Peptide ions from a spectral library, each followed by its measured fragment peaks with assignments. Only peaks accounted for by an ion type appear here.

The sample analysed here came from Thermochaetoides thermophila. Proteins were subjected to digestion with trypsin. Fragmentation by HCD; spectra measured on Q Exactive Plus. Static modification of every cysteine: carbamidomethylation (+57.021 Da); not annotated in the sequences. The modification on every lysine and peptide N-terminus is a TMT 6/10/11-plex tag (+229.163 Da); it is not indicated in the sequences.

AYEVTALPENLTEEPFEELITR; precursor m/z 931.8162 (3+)
175.118	7	y1
199.107	5	int PE-CO
227.102	14	int PE
230.169	8	cleaved tag
276.166	7	y2
341.144	35	int PEN
389.249	5	y3
454.228	11	int LPEN
502.333	7	y4
503.212	5	int EEPF
593.312	18	b3
631.377	9	y5
692.380	20	b4
760.419	6	y6
775.417	14	b5-H2O
793.428	31	b5
836.470	6	a6
846.455	19	b6-H2O
864.464	82	b6
907.485	6	y7
949.553	8	a7
977.548	100	b7
1004.539	74	y8
1115.565	4	y9-H2O
1133.580	25	y9
1244.613	5	y10-H2O
1262.624	23	y10
1363.670	31	y11
1476.749	5	y12
Confidence: secure